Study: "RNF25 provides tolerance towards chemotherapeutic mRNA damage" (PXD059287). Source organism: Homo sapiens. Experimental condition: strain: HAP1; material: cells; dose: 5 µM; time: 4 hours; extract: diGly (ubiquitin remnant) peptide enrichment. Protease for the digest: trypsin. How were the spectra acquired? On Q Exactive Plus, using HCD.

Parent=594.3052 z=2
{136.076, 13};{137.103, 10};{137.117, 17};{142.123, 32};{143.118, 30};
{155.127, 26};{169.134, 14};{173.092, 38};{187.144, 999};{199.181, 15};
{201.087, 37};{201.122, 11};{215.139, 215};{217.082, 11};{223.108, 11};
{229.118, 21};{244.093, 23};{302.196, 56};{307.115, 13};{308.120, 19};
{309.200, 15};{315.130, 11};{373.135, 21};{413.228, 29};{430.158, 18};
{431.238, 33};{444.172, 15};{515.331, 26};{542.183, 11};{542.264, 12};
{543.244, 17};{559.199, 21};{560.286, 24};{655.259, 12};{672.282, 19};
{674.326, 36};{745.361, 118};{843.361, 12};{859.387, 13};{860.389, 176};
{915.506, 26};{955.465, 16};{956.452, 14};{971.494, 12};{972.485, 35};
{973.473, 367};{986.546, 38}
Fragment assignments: a2 at 187.144, y8 at 973.473, b2 at 215.139, y7 at 860.389, y6 at 745.361, y2 at 302.196, y5 at 674.326, y3 at 431.238, y3-H2O at 413.228, y1 at 155.127, y4 at 560.286, NE internal at 244.093, NEE internal at 373.135, LD internal at 229.118, DANE internal at 430.158, y1-H2O at 137.117, y8-H2O at 955.465, ANEE internal at 444.172, y8-NH3 at 956.452, y7-NH3 at 843.361, LD-CO internal at 201.122, ANE internal at 315.130
Leading candidate: TILDANEEFK[Label:13C(6)15N(2)]
Estimated confidence: 99%
Also possible: none found
Elemental formula: C46[13C]6H82N10[15N]2O19; Monoisotopic mass: 1186.5961 Da; Explained intensity: 82%; Backbone bonds with an ion: 8 of 9; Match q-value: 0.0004; Taxon: Homo sapiens